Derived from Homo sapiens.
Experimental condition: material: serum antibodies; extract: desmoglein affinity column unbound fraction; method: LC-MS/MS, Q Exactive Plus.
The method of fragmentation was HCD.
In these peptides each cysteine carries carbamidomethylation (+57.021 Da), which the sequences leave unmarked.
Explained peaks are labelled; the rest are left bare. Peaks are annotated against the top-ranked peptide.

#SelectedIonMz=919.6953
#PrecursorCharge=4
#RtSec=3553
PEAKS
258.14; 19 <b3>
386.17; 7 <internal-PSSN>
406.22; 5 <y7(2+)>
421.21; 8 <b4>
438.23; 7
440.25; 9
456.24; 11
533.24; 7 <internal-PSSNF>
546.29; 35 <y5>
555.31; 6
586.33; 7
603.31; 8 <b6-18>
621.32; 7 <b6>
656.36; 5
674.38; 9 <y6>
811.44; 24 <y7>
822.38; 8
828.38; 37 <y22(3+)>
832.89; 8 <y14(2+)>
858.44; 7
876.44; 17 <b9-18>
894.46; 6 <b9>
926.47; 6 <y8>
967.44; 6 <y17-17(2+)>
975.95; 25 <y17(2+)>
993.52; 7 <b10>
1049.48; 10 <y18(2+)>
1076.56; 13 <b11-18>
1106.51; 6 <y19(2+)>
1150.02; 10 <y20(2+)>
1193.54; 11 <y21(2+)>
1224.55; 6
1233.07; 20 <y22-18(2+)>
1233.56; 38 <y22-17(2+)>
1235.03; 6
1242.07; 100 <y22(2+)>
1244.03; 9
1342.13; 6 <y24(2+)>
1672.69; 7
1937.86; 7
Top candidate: SGLYSLSSVVTVPSSNFGTQTYTCNVDHKPSNTK [0.90]
Molecular formula: C158H247N43O56S
Calculated monoisotopic mass: 3674.7523 Da
Error: -0.0 ppm
Intensity explained: 83%
Bond coverage: 16 of 33
Protein: Immunoglobulin heavy constant gamma 2 (IGHG2, P01859)
Observed mass: 3674.752 Da
Residues the ladder does not order: S1-L3, S5-L6, S7-V9, T11-V12, G18-Q20, T21-V26, P30-K34